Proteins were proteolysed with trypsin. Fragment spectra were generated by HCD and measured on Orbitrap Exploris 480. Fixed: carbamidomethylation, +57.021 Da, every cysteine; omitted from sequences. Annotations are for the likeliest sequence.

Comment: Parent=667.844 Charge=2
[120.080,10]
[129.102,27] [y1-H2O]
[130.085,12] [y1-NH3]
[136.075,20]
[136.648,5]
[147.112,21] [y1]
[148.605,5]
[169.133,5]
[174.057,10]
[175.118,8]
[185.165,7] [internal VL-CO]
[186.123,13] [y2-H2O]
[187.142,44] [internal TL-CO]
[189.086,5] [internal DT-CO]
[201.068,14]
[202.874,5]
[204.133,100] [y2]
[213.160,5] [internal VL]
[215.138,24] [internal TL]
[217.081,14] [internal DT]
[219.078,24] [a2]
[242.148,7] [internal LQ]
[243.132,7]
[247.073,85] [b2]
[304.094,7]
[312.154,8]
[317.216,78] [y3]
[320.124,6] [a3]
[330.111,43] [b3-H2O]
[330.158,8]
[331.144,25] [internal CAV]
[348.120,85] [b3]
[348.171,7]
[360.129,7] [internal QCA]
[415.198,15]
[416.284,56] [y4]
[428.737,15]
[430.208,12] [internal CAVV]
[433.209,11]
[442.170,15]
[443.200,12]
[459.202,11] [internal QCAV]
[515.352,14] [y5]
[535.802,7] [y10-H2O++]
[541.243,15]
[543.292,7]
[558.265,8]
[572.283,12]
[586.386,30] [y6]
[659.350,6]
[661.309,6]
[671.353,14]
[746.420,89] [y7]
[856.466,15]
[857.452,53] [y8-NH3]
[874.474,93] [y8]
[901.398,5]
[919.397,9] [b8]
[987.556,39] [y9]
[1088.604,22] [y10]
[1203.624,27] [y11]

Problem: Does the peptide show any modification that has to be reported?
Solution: No modifications to list.

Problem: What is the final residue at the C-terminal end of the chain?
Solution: K (lysine).

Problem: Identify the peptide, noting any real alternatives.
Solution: MDTLQCAVVLGK
Reliability: 0.99
Could also be: none

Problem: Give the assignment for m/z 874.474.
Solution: Ion: y8. m/z: 874.474. Corresponds to the last 8 residues (QCAVVLGK), charge 1+.

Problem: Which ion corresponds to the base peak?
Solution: The signal at m/z 204.133 is annotated y2: the last 2 residues (GK), charge 1+.